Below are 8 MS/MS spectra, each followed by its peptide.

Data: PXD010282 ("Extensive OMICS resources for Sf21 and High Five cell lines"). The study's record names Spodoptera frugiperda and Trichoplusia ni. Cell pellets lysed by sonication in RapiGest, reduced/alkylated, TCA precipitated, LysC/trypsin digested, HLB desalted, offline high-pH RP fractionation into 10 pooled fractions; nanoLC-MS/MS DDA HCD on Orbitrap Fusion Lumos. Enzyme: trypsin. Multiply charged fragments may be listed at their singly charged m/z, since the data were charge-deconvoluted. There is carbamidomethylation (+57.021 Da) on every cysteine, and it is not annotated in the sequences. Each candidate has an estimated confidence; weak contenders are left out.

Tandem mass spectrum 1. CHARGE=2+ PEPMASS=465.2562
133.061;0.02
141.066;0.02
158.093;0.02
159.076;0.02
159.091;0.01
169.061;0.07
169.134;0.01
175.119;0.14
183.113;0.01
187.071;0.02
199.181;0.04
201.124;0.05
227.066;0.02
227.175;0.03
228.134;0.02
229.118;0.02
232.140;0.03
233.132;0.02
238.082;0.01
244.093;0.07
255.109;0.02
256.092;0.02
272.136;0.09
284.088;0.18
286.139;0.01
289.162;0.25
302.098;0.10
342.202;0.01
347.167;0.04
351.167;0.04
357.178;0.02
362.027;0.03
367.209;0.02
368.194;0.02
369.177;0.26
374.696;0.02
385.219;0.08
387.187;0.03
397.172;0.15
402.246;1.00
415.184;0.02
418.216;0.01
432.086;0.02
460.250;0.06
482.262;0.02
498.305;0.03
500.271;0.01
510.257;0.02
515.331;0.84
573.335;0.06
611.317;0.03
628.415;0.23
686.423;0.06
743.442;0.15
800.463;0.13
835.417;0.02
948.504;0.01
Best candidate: EGDLLLNR - 99%
Theoretical neutral mass: 928.4978 Da
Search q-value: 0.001
Neutral mass: 928.498 Da
Order not shown by the fragments: none
Fragment annotation: {"y1": 175.12, "y2": 289.16, "y3": 402.25, "y4": 515.33, "y5": 628.42, "y6": 743.44, "y7": 800.46, "b2": 187.07, "b3": 302.10, "b4": 415.18, "y1-NH3": 158.09, "y2-NH3": 272.14, "y3-NH3": 385.22, "y4-NH3": 498.31, "b2-H2O": 169.06, "b3-H2O": 284.09, "b4-H2O": 397.17, "b5-H2O": 510.26, "a2": 159.08, "a4": 387.19, "int LL-CO": 199.18, "int DL-CO": 201.12, "int LL": 227.18, "int LN": 228.13, "int DL": 229.12, "int GDL": 286.14, "int DLL": 342.20}

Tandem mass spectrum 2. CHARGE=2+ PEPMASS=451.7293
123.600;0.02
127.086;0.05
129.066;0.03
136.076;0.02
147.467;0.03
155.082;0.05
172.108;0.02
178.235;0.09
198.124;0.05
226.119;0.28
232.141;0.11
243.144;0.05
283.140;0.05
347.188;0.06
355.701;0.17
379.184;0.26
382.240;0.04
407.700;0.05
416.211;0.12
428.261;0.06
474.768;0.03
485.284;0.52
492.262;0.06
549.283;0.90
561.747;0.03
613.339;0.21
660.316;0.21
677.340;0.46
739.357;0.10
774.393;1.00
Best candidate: AGPQGLM[Oxidation]GR - 99%
Theoretical neutral mass: 901.4440 Da
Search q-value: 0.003
Neutral mass: 901.444 Da
Order not shown by the fragments: L6-M7, G8-R9
Fragment annotation: {"y2": 232.14, "y4": 492.26, "y5": 549.28, "y6": 677.34, "y7": 774.39, "y8 2+": 416.21, "b2": 129.07, "b3": 226.12, "y4-CH4SO": 428.26, "y5-CH4SO": 485.28, "y6-CH4SO": 613.34, "y6-NH3": 660.32, "y7-NH3 2+": 379.18, "y8-NH3 2+": 407.70, "a3": 198.12, "int GP-CO": 127.09, "int GP": 155.08, "int GPQ": 283.14}

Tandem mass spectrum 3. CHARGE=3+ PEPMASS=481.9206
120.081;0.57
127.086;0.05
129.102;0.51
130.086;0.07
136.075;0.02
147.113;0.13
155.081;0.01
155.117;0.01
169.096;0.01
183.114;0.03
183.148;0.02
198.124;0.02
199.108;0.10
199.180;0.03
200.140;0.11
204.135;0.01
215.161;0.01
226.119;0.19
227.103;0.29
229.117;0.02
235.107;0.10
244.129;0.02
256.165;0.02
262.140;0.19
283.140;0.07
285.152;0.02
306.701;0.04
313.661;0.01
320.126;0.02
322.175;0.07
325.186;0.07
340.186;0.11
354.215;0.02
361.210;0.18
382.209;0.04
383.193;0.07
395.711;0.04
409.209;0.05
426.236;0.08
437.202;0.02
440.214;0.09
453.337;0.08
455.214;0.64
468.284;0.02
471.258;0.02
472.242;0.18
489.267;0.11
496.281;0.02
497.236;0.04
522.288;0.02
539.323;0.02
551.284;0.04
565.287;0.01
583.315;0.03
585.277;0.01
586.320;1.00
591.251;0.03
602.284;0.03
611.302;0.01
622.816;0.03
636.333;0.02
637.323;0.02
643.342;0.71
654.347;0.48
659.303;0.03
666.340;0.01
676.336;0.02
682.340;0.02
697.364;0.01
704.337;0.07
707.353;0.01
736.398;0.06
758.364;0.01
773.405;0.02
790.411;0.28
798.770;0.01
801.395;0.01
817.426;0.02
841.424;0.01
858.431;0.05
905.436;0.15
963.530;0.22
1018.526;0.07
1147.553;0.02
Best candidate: AKPEIDFGPQVDK - 99%
Theoretical neutral mass: 1442.7405 Da
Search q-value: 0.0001
Neutral mass: 1442.740 Da
Order not shown by the fragments: A1-K2
Fragment annotation: {"y1": 147.11, "y2": 262.14, "y3": 361.21, "y4": 489.27, "y5": 586.32, "y6": 643.34, "y6 2+": 322.18, "y7": 790.41, "y7 2+": 395.71, "y8": 905.44, "y9": 1018.53, "y10": 1147.55, "y10 3+": 383.19, "y11 2+": 622.82, "b2": 200.14, "b4": 426.24, "b5": 539.32, "b6": 654.35, "b8": 858.43, "y1-H2O": 129.10, "y1-NH3": 130.09, "y2-H2O": 244.13, "y4-H2O": 471.26, "y4-NH3": 472.24, "y5-NH3 2+": 285.15, "y6-NH3 2+": 313.66, "y10-H2O 2+": 565.29, "b2-NH3": 183.11, "b4-NH3": 409.21, "b5-NH3": 522.29, "b6-H2O": 636.33, "b6-NH3": 637.32, "int GP-CO": 127.09, "int GP": 155.08, "int PQ-CO": 198.12, "int PE-CO": 199.11, "int PQ": 226.12, "int PE": 227.10, "int ID": 229.12, "int GPQ": 283.14, "int DFG": 320.13, "int PQV": 325.19, "int PEI": 340.19, "int GPQV": 382.21, "int PQVD": 440.21, "int PEID": 455.21, "int KPEI": 468.28, "int PEIDF": 602.28, "int PEIDFG": 659.30, "Imm-F": 120.08}

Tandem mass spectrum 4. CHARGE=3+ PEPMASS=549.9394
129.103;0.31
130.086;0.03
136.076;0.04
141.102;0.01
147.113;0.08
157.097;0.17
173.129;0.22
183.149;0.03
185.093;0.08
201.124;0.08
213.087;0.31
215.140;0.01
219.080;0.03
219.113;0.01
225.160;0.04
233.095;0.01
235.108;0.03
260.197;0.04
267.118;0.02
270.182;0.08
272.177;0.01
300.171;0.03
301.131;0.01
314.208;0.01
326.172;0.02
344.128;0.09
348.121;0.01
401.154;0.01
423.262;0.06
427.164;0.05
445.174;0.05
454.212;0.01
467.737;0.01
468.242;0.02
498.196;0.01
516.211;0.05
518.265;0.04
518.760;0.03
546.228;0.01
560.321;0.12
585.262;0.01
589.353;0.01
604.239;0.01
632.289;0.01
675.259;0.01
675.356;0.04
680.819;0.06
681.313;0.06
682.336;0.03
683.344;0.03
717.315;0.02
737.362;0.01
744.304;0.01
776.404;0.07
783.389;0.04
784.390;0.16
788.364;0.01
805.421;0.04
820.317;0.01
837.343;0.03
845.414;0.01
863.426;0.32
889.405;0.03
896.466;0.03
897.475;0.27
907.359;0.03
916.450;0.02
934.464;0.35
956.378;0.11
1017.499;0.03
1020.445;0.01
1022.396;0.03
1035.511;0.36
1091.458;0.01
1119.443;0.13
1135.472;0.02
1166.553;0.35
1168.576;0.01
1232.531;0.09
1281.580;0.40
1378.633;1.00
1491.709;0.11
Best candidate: GVLPDMTASTDHYIK - 99%
Theoretical neutral mass: 1646.7974 Da
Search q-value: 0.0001
Neutral mass: 1646.796 Da
Order not shown by the fragments: G1-V2, S9-D11
Fragment annotation: {"y1": 147.11, "y2": 260.20, "y3": 423.26, "y4": 560.32, "y7": 863.43, "y8": 934.46, "y8 2+": 467.74, "y9": 1035.51, "y9 2+": 518.27, "y10": 1166.55, "y11": 1281.58, "y12": 1378.63, "y13": 1491.71, "b2": 157.10, "b3": 270.18, "y1-NH3": 130.09, "y7-H2O": 845.41, "y8-H2O": 916.45, "y9-H2O": 1017.50, "y11-H2O 2+": 632.29, "y12-H2O 2+": 680.82, "y12-NH3 2+": 681.31, "y13-H2O 2+": 737.36, "a2": 129.10, "int PD-CO": 185.09, "int PD": 213.09, "int MT": 233.10, "int HY": 301.13, "int LPD": 326.17, "int PDM": 344.13, "int DMT": 348.12, "int PDMT": 445.17, "int PDMTA": 516.21, "Imm-Y": 136.08}

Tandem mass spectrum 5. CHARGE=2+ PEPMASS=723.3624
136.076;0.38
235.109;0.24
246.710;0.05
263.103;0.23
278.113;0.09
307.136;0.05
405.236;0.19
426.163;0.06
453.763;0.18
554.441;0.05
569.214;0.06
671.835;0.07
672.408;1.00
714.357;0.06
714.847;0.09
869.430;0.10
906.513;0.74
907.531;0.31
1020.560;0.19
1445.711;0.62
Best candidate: DFYNPHPTVLSR - 90%
Theoretical neutral mass: 1444.7099 Da
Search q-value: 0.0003
Neutral mass: 1444.710 Da
Order not shown by the fragments: D1-F2, P7-R12
Fragment annotation: {"y6": 672.41, "y7 2+": 405.24, "y8": 906.51, "y8 2+": 453.76, "y9": 1020.56, "b2": 263.10, "b3": 426.16, "a2": 235.11, "precursor-H2O 2+": 714.36, "precursor-NH3 2+": 714.85, "precursor": 1445.71, "int YN": 278.11, "Imm-Y": 136.08}

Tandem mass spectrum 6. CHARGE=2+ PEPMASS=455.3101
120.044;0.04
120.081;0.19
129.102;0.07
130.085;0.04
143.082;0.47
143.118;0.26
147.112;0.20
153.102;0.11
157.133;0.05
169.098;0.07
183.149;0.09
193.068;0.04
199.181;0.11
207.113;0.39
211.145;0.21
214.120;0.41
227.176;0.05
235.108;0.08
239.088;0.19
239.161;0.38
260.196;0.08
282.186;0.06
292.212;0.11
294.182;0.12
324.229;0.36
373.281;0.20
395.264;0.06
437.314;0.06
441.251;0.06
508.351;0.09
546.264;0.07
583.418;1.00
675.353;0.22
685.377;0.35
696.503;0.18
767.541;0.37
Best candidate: AAALPLLLK - 99%
Theoretical neutral mass: 908.6059 Da
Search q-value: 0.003
Neutral mass: 908.606 Da
Order not shown by the fragments: P5-L6
Fragment annotation: {"y1": 147.11, "y2": 260.20, "y3": 373.28, "y5": 583.42, "y5 2+": 292.21, "y6": 696.50, "y7": 767.54, "b2": 143.08, "b3": 214.12, "y1-H2O": 129.10, "y1-NH3": 130.09, "int LP-CO": 183.15, "int LL-CO": 199.18, "int LP": 211.15, "int LL": 227.18, "int LPL": 324.23, "int ALPL": 395.26, "int LPLL": 437.31}

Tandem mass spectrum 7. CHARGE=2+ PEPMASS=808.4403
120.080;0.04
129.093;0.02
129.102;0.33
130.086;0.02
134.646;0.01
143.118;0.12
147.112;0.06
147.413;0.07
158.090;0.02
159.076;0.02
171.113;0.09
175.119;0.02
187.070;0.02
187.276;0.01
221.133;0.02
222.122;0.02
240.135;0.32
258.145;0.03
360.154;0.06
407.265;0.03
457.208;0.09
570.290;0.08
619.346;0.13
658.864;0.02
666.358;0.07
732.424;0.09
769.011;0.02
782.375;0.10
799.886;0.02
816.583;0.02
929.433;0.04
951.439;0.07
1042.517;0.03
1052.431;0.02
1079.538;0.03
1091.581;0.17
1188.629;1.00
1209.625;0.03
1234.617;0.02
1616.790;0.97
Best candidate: GIEKPPFDLPDFIK - 99%
Theoretical neutral mass: 1614.8657 Da
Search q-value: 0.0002
Neutral mass: 1614.866 Da
Order not shown by the fragments: G1-I2, P6-D8, P10-D11, F12-I13
Fragment annotation: {"y1": 147.11, "y3": 407.27, "y5": 619.35, "y6": 732.42, "y9": 1091.58, "y10": 1188.63, "y11 2+": 658.86, "b2": 171.11, "b11": 1209.63, "y1-H2O": 129.10, "y1-NH3": 130.09, "a2": 143.12, "int EK-H2O": 240.14, "int EK": 258.15, "int PFD": 360.15, "int PPFD": 457.21, "int PPFDL": 570.29, "Imm-F": 120.08}

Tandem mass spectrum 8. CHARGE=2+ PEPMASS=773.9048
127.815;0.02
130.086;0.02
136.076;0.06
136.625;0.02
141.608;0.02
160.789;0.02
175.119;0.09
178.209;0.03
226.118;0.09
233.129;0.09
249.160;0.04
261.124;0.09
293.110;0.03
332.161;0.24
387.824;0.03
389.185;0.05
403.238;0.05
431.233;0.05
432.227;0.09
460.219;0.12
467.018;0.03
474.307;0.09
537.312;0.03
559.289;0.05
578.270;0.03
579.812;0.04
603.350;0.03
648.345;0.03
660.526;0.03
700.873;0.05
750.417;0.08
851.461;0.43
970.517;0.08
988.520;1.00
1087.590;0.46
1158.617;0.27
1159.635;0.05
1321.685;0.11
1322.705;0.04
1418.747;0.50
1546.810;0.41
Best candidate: GAPYAVHTFESVLR - 99%
Theoretical neutral mass: 1545.7940 Da
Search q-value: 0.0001
Neutral mass: 1545.795 Da
Order not shown by the fragments: G1-A2, S11-L13
Fragment annotation: {"y1": 175.12, "y4": 474.31, "y5": 603.35, "y6": 750.42, "y7": 851.46, "y8": 988.52, "y9": 1087.59, "y10": 1158.62, "y10 2+": 579.81, "y11": 1321.69, "y12": 1418.75, "b3": 226.12, "b4": 389.19, "b5": 460.22, "b6": 559.29, "y8-H2O": 970.52, "y12-H2O 2+": 700.87, "a5": 432.23, "precursor": 1546.81, "int PY-CO": 233.13, "int PY": 261.12, "int APY": 332.16, "Imm-Y": 136.08}